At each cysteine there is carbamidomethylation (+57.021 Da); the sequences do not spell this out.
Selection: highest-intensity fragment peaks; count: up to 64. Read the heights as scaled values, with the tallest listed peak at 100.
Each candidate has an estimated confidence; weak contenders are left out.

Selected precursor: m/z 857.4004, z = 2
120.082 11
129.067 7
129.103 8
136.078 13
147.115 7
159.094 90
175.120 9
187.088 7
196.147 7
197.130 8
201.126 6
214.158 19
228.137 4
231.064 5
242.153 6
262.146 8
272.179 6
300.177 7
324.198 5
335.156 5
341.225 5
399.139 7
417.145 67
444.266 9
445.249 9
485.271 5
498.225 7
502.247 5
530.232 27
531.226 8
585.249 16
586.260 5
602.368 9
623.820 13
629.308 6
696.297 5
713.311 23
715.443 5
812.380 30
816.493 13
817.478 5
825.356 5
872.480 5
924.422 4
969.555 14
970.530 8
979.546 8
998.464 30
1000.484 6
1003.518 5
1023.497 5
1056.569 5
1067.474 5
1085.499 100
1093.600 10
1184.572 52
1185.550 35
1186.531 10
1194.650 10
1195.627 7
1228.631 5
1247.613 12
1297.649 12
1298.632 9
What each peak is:
| m/z | ion |
|---|---|
| 175.120 | y1 +R |
| 335.156 | y2 +C |
| 498.225 | y3 +Y |
| 585.249 | y4 +S |
| 713.311 | y5 +Q |
| 812.380 | y6 +V |
| 998.464 | y7 +W |
| 1085.499 | y8 +S |
| 1184.572 | y9 +V |
| 1297.649 | y10 +L |
| 231.064 | b2 +DD |
| 417.145 | b3 +W |
| 530.232 | b4 +L |
| 629.308 | b5 +V |
| 696.297 | y5-NH3 |
| 1067.474 | y8-H2O |
| 399.139 | b3-H2O |
| 228.137 | VQ internal |
| 136.078 | immonium Y |
| 159.094 | immonium W |
Possible identities: {"DDWLVSWVQSYCR": 0.99}
Chemical formula: C77H108N20O23S
Precursor mass error: +14.3 ppm
Bonds covered: 11 of 12
Protein match: DNA-dependent protein kinase catalytic subunit (PRKDC, P78527)
Location: 3270-3282
Protein's organism: Homo sapiens
Order taken from the database: none

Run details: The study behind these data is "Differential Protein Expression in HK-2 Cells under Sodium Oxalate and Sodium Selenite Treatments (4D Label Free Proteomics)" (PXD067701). Organism: Homo sapiens. Recorded for this sample: strain: HK-2; material: cells; treatment: sodium oxalate. The enzyme used for digestion was trypsin. Setup: Q Exactive, HCD.